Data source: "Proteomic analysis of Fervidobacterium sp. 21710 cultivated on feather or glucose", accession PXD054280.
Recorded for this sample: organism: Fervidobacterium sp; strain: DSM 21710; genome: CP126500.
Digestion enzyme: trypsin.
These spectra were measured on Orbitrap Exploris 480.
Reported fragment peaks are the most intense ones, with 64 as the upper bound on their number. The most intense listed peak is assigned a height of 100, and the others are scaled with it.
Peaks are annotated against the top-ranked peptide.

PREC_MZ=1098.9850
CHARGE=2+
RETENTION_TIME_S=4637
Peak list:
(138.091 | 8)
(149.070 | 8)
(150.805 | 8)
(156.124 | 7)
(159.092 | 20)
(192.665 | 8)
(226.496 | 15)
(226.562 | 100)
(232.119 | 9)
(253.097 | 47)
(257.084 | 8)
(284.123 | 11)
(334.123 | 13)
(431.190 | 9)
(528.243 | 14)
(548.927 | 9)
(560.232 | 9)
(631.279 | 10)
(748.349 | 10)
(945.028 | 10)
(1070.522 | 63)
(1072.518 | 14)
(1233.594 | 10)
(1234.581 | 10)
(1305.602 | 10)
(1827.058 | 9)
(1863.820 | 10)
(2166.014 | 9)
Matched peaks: 159.092 = immonium W; 284.123 = PGE internal; 334.123 = b2; 528.243 = y4; 560.232 = PGEFE internal; 1070.522 = y10; 1233.594 = y11; 1863.820 = y17
Proposed peptide: WM(ox)PGEFEAYPSTTGVYSMK
How sure: toss-up
Neutral mass: 2195.955 Da